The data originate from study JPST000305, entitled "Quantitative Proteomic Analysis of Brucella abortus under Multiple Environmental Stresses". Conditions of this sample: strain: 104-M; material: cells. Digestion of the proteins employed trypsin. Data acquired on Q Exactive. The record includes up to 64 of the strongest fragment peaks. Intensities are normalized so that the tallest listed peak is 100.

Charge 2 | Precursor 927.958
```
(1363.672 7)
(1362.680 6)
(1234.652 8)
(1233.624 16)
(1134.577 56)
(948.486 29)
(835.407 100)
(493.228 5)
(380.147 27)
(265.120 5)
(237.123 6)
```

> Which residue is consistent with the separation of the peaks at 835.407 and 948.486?
Peak-to-peak difference 113.079; matches leucine or isoleucine (L/I), residue mass 113.084.

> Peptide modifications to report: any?
No modifications to list.

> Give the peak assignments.
835.407 y7; 948.486 y8; 1134.577 y9; 1233.624 y10; 1362.680 y11; 265.120 b2; 380.147 b3; 493.228 b4; 237.123 a2; 1363.672 y11+i

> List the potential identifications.
TYDIEVWLPGQNTYR (confidence 0.99)

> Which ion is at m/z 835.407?
What appears at m/z 835.407 is y7, namely the last 7 residues (PGQNTYR), charge 1+.

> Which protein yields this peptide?
Serine--tRNA ligase (serS, Q57DM2), residues 334 to 348.

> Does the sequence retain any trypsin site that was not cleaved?
No.